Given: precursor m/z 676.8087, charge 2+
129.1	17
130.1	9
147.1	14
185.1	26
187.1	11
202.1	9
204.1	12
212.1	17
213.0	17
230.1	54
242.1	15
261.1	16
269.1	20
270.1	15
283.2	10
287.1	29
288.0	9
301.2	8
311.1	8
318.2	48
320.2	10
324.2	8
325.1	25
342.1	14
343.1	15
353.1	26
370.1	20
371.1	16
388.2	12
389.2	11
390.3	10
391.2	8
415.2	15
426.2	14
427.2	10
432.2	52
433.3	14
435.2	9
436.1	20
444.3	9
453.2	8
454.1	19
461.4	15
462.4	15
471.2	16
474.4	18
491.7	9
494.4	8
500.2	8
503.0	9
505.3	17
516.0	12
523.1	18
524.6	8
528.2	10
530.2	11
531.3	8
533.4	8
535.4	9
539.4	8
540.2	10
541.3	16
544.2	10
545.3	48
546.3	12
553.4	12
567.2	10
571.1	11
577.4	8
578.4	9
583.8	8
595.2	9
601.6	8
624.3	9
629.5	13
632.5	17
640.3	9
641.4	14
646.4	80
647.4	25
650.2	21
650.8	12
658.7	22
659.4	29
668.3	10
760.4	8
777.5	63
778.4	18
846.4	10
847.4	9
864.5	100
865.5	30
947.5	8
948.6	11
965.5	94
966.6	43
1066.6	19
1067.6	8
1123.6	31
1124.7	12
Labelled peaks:
| m/z | ion |
|---|---|
| 147.1 | y(1) |
| 204.1 | y(2) |
| 261.1 | y(3) |
| 318.2 | y(4) |
| 432.2 | y(5) |
| 545.3 | y(6) |
| 646.4 | y(7) |
| 777.5 | y(8) |
| 864.5 | y(9) |
| 965.5 | y(10) |
| 1066.6 | y(11) |
| 1123.6 | y(12) |
| 230.1 | b(2) |
| 287.1 | b(3) |
| 388.2 | b(4) |
| 129.1 | y(1)-H2O |
| 187.1 | y(2)-NH3 |
| 301.2 | y(4)-NH3 |
| 760.4 | y(8)-NH3 |
| 846.4 | y(9)-H2O |
| 947.5 | y(10)-H2O |
| 212.1 | b(2)-H2O |
| 269.1 | b(3)-H2O |
| 370.1 | b(4)-H2O |
| 471.2 | b(5)-H2O |
| 202.1 | a(2) |
| 433.3 | y(5) M+1 |
| 546.3 | y(6) M+1 |
| 647.4 | y(7) M+1 |
| 778.4 | y(8) M+1 |
| 865.5 | y(9) M+1 |
| 966.6 | y(10) M+1 |
| 1067.6 | y(11) M+1 |
| 1124.7 | y(12) M+1 |
Top candidate: DNGTTSMTLNGGGK
How sure: near certain, 99%
Elemental formula: C52H89N17O23S
Calculated monoisotopic mass: 1351.6038 Da
Intensity explained: 54%
Backbone bonds with an ion: 12 of 13
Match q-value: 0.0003
Source protein: Endo-1,4-beta-xylanase (Ccel_0750, B8I7X1)
Measured neutral mass: 1351.603 Da
Order taken from the database: D1-N2

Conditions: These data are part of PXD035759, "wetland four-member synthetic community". Conditions of this sample: organism: Ruminiclostridium cellulolyticum + Desulfovibrio vulgaris + Methanospirillum hungatei + Methanosaeta concilii; strain: H10 + Hildenborough + JF-1 + GP6; material: cells (quad-culture cell pellet); medium: modified VM medium with 10 g/L cellulose. Enzyme used for proteolysis: trypsin. Instrument: LTQ Orbitrap Elite, HCD. Fragment m/z values are accurate only to about 0.5.